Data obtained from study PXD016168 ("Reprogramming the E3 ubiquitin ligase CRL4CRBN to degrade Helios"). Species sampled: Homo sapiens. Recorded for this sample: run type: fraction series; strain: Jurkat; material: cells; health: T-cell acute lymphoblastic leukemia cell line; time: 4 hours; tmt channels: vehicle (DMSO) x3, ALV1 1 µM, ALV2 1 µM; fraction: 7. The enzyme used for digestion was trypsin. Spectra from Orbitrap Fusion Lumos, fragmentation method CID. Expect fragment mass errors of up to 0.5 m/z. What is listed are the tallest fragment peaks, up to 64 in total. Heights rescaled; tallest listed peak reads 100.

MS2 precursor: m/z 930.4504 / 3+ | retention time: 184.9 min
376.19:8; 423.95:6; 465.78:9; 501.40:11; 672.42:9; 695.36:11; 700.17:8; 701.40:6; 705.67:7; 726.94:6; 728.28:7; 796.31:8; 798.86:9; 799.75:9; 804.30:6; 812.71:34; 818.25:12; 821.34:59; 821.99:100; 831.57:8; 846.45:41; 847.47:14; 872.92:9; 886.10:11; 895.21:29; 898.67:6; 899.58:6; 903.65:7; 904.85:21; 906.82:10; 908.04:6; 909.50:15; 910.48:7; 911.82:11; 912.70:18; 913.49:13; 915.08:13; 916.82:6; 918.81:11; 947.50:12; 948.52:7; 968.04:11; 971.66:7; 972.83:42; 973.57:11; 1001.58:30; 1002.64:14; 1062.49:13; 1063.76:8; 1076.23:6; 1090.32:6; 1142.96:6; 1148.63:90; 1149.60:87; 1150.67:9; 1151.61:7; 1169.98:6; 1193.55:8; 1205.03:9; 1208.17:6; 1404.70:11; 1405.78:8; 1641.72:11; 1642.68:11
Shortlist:
1. (tmt)-TEVIEEAFPGM(ox)FMDTPEDEK(tmt) (fairly confident)
Chemical formula: C117[13C]8H191N23[15N]2O42S2; Calculated mass: 2788.3229 Da; Intensity explained: 44%; Cleavages seen: 9 of 19; Organism: Homo sapiens; Order not fixed by the main ion series: T1-I4, E5-A7, P9-F12, P16-D18
Annotated peaks: 376.19 -> y1, 846.45 -> y5, 423.95 -> y5^2+, 947.50 -> y6, 1062.49 -> y7, 1193.55 -> y8, 1641.72 -> y12, 821.34 -> y12^2+, 895.21 -> y13^2+, 672.42 -> b4, 1001.58 -> b7, 501.40 -> b7^2+, 1148.63 -> b8, 798.86 -> b12^2+, 972.83 -> b15^2+, 1142.96 -> b18^2+, 886.10 -> y13-H2O^2+, 973.57 -> a7, 847.47 -> y5 isotope, 948.52 -> y6 isotope, 1002.64 -> b7 isotope, 1642.68 -> y12 isotope